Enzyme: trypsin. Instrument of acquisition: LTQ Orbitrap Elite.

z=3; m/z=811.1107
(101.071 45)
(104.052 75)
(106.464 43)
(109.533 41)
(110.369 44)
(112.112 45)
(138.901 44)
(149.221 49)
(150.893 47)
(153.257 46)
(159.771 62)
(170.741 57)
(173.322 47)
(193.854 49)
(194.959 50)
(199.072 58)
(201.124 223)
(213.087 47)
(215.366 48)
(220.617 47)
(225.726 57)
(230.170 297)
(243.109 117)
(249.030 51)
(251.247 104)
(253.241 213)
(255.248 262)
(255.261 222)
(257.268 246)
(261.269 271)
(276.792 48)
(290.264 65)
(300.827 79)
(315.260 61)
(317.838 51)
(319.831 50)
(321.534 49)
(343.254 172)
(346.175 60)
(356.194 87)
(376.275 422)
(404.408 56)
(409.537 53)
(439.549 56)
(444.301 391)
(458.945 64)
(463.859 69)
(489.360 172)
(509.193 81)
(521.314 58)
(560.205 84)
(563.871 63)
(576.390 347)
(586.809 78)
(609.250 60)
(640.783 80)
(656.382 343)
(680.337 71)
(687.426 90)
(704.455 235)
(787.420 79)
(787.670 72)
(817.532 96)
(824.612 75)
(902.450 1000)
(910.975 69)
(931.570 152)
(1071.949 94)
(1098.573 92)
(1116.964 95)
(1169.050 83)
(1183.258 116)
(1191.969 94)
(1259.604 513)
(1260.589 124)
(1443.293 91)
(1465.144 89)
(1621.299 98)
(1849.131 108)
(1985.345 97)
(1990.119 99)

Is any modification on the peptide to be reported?
Yes, this peptide carries a TMT 6/10/11-plex tag on the N-terminus and a TMT 6/10/11-plex tag on K17.

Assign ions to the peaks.
101.07 [imm. Q] | 104.05 [imm. M] | 201.12 [internal-SL] | 213.09 [internal-PD] | 230.17 [cleaved tag] | 243.11 [internal-QN] | 315.26 [a1] | 343.25 [b1] | 356.19 [internal-IQN] | 376.28 [y1] | 444.30 [b2] | 489.36 [y2] | 521.31 [y7-H2O(2+)] | 576.39 [y3] | 656.38 [b4] | 687.43 [y4-NH3] | 704.46 [y4] | 787.42 [b5] | 817.53 [y5] | 902.45 [b6] | 931.57 [y6] | 1259.60 [b9]

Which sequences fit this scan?
[+229.1629]-ITPDMDLEDIQNLQSLK[+229.1629] (prob. 0.99)